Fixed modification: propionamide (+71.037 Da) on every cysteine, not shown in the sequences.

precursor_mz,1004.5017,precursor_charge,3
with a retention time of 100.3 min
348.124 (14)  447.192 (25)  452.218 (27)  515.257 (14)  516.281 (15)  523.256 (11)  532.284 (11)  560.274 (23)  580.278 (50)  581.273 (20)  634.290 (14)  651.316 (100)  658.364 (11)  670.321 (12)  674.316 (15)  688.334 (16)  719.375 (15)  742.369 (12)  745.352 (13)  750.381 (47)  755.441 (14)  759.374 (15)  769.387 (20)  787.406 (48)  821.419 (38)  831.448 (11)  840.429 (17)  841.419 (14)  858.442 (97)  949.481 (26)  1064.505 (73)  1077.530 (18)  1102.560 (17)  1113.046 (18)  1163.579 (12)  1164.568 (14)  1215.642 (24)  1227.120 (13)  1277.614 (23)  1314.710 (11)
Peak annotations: {"y4": 452.218, "y5 +A": 523.256, "y6 +G": 580.278, "y7 +A": 651.316, "y8 +V": 750.381, "y9 +A": 821.419, "y10 +Q": 949.481, "y11 +D": 1064.505, "y12 +V": 1163.579, "y13 +N": 1277.614, "y21 2+": 1077.530, "y22 2+ +A": 1113.046, "b4": 447.192, "b5 +L": 560.274, "b7 +GG": 674.316, "b8 +L": 787.406, "b9 +A": 858.442, "b11 +PF": 1102.560, "b12 +I": 1215.642, "b13 +V": 1314.710, "y6-CH4SO": 516.281, "y7-NH3": 634.290, "b8-H2O": 769.387, "b9-H2O": 840.429, "a5": 532.284, "SME internal": 348.124, "PFIVFD internal": 719.375}
ID: VSMELGGLAPFIVFDSANVDQAVAGAM(ox)ASK, probability 99%
PTMs: oxidation on M27 | Intensity explained: 82% | Bond coverage: 18 of 29 | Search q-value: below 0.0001 | From protein: Succinate-semialdehyde dehydrogenase, mitochondrial (ALDH5A1, P51649) | Position in protein: 303-332 | Organism: Homo sapiens | Neutral mass: 3010.483 Da

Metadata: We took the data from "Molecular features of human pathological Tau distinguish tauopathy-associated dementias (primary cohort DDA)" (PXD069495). The sample comes from Homo sapiens. Sample details: material: cerebral cortex; clinical group: Alzheimer disease; extract: sarkosyl-insoluble fraction. Cleaved with trypsin. The instrument used was timsTOF Pro.